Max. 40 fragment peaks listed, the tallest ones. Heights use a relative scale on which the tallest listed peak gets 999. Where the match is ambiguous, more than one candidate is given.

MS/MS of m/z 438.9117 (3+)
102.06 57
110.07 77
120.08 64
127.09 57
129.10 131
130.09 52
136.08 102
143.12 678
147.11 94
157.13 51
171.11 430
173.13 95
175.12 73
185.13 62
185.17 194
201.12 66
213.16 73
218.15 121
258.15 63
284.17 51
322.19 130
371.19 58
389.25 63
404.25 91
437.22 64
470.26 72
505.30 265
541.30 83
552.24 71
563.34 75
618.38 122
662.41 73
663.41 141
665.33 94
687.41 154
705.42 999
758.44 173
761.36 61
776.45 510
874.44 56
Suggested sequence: VK(+43.01)GILEQYGHK
Certainty: 0.30
Could also be: (+43.01)-VKGILEQYGHK - 0.05
Too few site-determining ions to place the modification firmly.
Peak labels for the leading candidate: 102.06 -> E immonium, 110.07 -> H immonium, 127.09 -> b(2)-18^2+, 129.10 -> y(1)-18, 130.09 -> y(1)-17, 136.08 -> Y immonium, 147.11 -> y(1), 761.36 -> y(6), 874.44 -> y(7)

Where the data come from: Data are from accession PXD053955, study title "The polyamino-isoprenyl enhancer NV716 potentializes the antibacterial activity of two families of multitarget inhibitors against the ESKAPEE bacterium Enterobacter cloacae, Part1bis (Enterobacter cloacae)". Derived from Enterobacter cloacae. Sample conditions: strain: ATCC 23355; material: cell lysate; extract: streptavidin enrichment of click-labelled proteins. Protein digestion was performed with trypsin. The instrument in this experiment was Q Exactive Plus. The software merged each recognised isotope cluster into one peak at charge 1.